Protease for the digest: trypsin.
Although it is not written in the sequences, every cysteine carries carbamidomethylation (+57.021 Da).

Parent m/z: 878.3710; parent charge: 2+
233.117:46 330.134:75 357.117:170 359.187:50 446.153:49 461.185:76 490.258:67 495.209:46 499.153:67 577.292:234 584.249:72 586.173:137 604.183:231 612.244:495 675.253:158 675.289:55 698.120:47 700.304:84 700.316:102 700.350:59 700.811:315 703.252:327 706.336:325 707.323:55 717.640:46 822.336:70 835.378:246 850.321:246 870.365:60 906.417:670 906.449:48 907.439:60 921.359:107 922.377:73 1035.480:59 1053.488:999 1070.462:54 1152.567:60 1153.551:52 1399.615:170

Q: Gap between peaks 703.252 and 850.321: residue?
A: The spacing of 147.069 matches phenylalanine (F), whose residue mass is 147.068.

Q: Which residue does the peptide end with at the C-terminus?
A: R, that is, arginine.

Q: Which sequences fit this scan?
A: Y[Phospho]ISCVFAEESDLSR - confident, 99%

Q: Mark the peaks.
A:
357.117 → b_2
490.258 → y_4
577.292 → y_5
586.173 → b_4-H2O
604.183 → b_4
675.253 → a_5
700.316 → y_12 2+
703.252 → b_5
706.336 → y_6
835.378 → y_7
850.321 → b_6
906.417 → y_8
921.359 → b_7
1035.480 → y_9-H2O
1053.488 → y_9
1399.615 → y_12

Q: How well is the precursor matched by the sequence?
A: Using the theoretical m/z of 878.3684, one obtains an error of +2.9 ppm.

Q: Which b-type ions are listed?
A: b2, b4, b5, b6 and b7.